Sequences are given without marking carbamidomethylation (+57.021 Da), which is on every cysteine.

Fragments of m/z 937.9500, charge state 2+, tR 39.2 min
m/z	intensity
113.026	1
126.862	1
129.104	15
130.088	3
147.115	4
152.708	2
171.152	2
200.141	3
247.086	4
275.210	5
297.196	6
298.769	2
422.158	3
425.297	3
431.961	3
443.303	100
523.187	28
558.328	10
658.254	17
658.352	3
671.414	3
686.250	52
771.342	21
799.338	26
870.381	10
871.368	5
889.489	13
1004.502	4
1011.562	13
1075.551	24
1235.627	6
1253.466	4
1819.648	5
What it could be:
- QHEEYIADM[+15.9949]ALDPAKK	0.99
Mods: oxidation on M9
Monoisotopic mass: 1873.8880 Da
Matched intensity: 51%
Bonds covered: 8 of 15
Taxon: Homo sapiens
Order not fixed by the main ion series: Q1-I6, M9-A10, P13-A14
Identified fragments: 147.115 = y1; 275.210 = y2; 443.303 = y4; 558.328 = y5; 671.414 = y6; 889.489 = y8; 1004.502 = y9; 1075.551 = y10; 129.104 = y1-H2O; 130.088 = y1-NH3; 1011.562 = y10-CH4SO; 200.141 = AK internal; 297.196 = PAK internal; 422.158 = EEY internal

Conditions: Species sampled: Homo sapiens. Protease for the digest: trypsin. Fragmentation was done with HCD.